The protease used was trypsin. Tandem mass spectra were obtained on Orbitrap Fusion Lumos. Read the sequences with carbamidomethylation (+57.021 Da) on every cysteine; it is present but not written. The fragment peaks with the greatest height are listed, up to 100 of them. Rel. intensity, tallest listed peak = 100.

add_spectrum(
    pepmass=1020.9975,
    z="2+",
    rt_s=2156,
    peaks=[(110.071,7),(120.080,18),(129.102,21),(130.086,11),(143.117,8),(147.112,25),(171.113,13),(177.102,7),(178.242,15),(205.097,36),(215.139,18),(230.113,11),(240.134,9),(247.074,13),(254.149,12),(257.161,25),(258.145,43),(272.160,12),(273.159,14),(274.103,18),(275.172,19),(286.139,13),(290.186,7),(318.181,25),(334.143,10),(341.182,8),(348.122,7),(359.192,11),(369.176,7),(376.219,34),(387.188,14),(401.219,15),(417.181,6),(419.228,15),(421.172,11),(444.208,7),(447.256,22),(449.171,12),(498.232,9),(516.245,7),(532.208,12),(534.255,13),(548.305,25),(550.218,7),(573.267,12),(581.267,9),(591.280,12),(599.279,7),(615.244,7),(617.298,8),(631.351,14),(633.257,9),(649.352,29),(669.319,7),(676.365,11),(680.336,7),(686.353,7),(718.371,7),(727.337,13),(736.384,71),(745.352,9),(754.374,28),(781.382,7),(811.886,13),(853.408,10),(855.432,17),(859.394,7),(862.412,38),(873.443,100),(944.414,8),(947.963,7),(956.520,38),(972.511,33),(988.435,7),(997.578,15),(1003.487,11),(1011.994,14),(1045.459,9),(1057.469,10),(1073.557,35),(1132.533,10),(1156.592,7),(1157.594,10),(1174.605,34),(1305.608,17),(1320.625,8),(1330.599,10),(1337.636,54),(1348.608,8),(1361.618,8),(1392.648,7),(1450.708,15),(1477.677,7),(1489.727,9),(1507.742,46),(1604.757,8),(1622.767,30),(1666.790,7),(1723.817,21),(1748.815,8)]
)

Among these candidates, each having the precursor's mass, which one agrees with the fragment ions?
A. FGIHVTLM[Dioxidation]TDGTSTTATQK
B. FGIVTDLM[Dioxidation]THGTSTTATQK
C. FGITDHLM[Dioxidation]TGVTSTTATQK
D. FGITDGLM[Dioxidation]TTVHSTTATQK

D fits best. The number of matched b and y ions is 14 for A, 14 for B, 20 for C and 27 for D.

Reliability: 90%
Fragment ions:
m/z 147.11: y(1)
m/z 275.17: y(2)
m/z 376.22: y(3)
m/z 447.26: y(4)
m/z 548.31: y(5)
m/z 649.35: y(6)
m/z 736.38: y(7)
m/z 873.44: y(8)
m/z 972.51: y(9)
m/z 1073.56: y(10)
m/z 1174.61: y(11)
m/z 1337.64: y(12)
m/z 669.32: y(12)++
m/z 1450.71: y(13)
m/z 1507.74: y(14)
m/z 754.37: y(14)++
m/z 1622.77: y(15)
m/z 811.89: y(15)++
m/z 1723.82: y(16)
m/z 862.41: y(16)++
m/z 205.10: b(2)
m/z 318.18: b(3)
m/z 419.23: b(4)
m/z 534.26: b(5)
m/z 591.28: b(6)
m/z 1305.61: b(12)
m/z 1392.65: b(13)
m/z 129.10: y(1)-H2O
m/z 130.09: y(1)-NH3
m/z 257.16: y(2)-H2O
m/z 258.15: y(2)-NH3
m/z 359.19: y(3)-NH3
m/z 718.37: y(7)-H2O
m/z 855.43: y(8)-H2O
m/z 1156.59: y(11)-H2O
m/z 1489.73: y(14)-H2O
m/z 1604.76: y(15)-H2O
m/z 853.41: y(16)-H2O++
m/z 401.22: b(4)-H2O
m/z 516.25: b(5)-H2O
m/z 573.27: b(6)-H2O
m/z 686.35: b(7)-H2O
m/z 1748.82: b(17)-H2O
m/z 177.10: a(2)
m/z 290.19: a(3)
m/z 1011.99: precursor-H2O++
m/z 143.12: int GI-CO
m/z 171.11: int GI
m/z 215.14: int IT
m/z 230.11: int TQ
m/z 254.15: int GIT-H2O
m/z 272.16: int GIT
m/z 274.10: int TDG
m/z 286.14: int DGL
m/z 334.14: int GLM[Dioxidation]
m/z 387.19: int GITD
m/z 449.17: int DGLM[Dioxidation]
m/z 110.07: H immonium
m/z 120.08: F immonium
m/z 1157.59: y(11)-H2O 13C